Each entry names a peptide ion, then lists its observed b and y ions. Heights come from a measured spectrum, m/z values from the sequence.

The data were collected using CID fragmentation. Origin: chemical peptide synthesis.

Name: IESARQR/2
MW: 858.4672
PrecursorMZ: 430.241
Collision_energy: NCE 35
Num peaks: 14
175.119 13 y1
243.134 13 b2
265.662 2 y4++
303.178 7 y2
309.178 100 y5++
330.166 2 b3
373.699 11 y6++
401.203 2 b4
459.279 1 y3
530.316 2 y4
557.304 13 b5
617.348 7 y5
685.363 11 b6
746.390 1 y6

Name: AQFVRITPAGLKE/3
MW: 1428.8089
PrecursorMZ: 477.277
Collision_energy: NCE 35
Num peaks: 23
200.103 13 b2
276.155 2 y2
301.674 2 b5++
307.679 32 y6++
347.171 4 b3
358.203 5 y7++
389.239 2 y3
408.740 47 b7++
414.745 7 y8++
446.240 7 b4
457.266 6 b8++
492.785 8 b9++
517.298 4 y5
521.296 1 b10++
542.330 18 y10++
577.838 7 b11++
602.341 2 b5
614.351 58 y6
615.864 100 y11++
641.885 3 b12++
679.893 2 y12++
715.425 5 b6
816.473 10 b7

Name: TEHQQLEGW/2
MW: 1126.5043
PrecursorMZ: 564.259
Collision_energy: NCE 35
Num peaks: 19
205.097 28 y1
231.098 1 b2
262.119 58 y2
368.156 5 b3
369.182 2 b6++
391.161 14 y3
433.704 2 b7++
449.214 4 y7++
462.215 11 b8++
496.215 6 b4
504.245 15 y4
513.736 7 y8++
624.274 20 b5
632.304 3 y5
737.358 48 b6
760.362 3 y6
866.400 100 b7
897.421 2 y7
923.422 40 b8

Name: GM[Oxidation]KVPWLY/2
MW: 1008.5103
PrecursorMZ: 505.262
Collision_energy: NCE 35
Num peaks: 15
182.081 35 y1
205.064 3 b2
295.165 13 y2
333.159 13 b3
358.183 2 b6++
414.725 100 b7++
432.228 41 b4
476.752 11 y7++
481.245 4 y3
529.280 2 b5
578.297 51 y4
677.366 10 y5
715.360 16 b6
805.461 10 y6
828.444 61 b7

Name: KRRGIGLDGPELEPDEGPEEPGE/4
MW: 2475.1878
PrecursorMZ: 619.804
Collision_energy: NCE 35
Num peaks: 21
302.135 18 y3
431.177 3 y4
448.775 2 b8++
474.600 17 b13+++
506.951 1 b14+++
545.293 2 b15+++
588.308 8 b16+++
590.333 3 b11++
607.315 6 b17+++
646.875 2 b12++
657.273 2 y6
682.680 4 b19+++
711.397 24 b13++
714.294 3 y7
725.694 100 b20+++
758.045 3 b21+++
777.052 13 b22+++
817.436 2 b15++
881.958 2 b16++
910.469 1 b17++
1055.416 4 y10

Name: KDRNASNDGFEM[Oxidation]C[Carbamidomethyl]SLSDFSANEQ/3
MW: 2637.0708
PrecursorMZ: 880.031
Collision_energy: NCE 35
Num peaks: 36
276.119 1 y2
336.675 2 b6++
390.162 3 y3
393.696 2 b7++
451.210 14 b8++
461.199 2 y4
479.720 2 b9++
514.273 4 b4
548.231 4 y5
553.255 18 b10++
585.310 3 b5
617.776 17 b11++
672.342 2 b6
691.294 14 b12++
695.299 4 y6
771.309 13 b13++
786.385 2 b7
810.326 4 y7
814.825 9 b14++
871.367 24 b15++
897.358 5 y8
901.412 3 b8
914.883 17 b16++
972.397 21 b17++
1010.443 3 y9
1045.931 42 b18++
1089.447 28 b19++
1097.475 4 y10
1124.965 61 b20++
1181.987 47 b21++
1197.982 2 y21++
1246.508 100 b22++
1257.505 3 y11
1404.541 2 y12
1533.583 2 y13
1737.673 1 y15

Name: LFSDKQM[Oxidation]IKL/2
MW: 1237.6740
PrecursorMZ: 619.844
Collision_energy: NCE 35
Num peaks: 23
260.197 16 y2
261.160 18 b2
296.160 2 b5++
324.691 5 y5++
348.192 5 b3
373.281 11 y3
388.739 5 y6++
433.707 7 b7++
446.252 5 y7++
463.219 13 b4
489.768 42 y8++
520.316 7 y4
554.297 47 b9++
563.302 100 y9++
591.314 15 b5
648.375 7 y5
719.372 11 b6
776.470 16 y6
866.408 15 b7
891.497 5 y7
978.529 36 y8
979.492 53 b8
1107.587 4 b9